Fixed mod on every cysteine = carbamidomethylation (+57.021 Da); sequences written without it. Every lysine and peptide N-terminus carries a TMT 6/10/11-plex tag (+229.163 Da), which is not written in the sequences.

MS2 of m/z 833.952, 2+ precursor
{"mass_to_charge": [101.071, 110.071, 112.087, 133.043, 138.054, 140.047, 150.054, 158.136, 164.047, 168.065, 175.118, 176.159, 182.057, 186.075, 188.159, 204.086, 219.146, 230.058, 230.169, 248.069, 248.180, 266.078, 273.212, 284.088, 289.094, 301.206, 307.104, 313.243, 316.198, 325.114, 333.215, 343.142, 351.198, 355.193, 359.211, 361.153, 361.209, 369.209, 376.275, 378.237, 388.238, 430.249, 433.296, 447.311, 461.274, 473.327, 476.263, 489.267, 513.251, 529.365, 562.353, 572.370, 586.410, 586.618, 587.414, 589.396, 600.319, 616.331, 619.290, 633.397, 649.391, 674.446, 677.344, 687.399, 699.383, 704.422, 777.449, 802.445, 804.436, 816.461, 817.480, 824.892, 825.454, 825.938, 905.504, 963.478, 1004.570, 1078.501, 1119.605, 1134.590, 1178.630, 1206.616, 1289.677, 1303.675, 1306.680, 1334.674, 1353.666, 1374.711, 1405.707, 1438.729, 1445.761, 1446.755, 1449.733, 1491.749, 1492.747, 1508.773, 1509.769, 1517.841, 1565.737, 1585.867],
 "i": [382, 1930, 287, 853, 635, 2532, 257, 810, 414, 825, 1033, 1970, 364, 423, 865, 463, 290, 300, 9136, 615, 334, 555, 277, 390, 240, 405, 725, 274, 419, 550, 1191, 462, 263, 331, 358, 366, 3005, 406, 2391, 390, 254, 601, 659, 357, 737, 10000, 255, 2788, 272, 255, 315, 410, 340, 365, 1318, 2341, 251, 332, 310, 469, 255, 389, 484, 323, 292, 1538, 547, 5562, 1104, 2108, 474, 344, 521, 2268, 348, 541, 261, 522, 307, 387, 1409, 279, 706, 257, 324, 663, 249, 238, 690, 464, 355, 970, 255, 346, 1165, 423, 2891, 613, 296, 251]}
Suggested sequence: MQPYVDDKGR
Confidence: 95%
PTMs: only the fixed ones
Chemical formula: C67[13C]8H121N17[15N]2O21S
Theoretical neutral mass: 1665.8914 Da
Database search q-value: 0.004
Taxon: Nematostella vectensis
Fragment assignments:
175.118 y1
589.396 y3
704.422 y4
1178.630 y8
1306.680 y9
361.209 b1
489.267 b2
963.478 b6
1078.501 b7
572.370 y3-NH3
687.399 y4-NH3
333.215 a1
461.274 a2
101.071 imm(Q)
112.087 imm(R-NH3)
230.169 whole tag

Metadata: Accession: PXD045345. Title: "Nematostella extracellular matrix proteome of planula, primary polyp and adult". The sample was sourced from Nematostella vectensis. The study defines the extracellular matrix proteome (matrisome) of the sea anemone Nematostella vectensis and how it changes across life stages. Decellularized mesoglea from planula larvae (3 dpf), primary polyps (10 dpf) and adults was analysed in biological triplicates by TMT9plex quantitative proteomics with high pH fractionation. The sample: material: decellularized mesoglea (extracellular matrix). For digestion, trypsin was used. Measured on Q Exactive.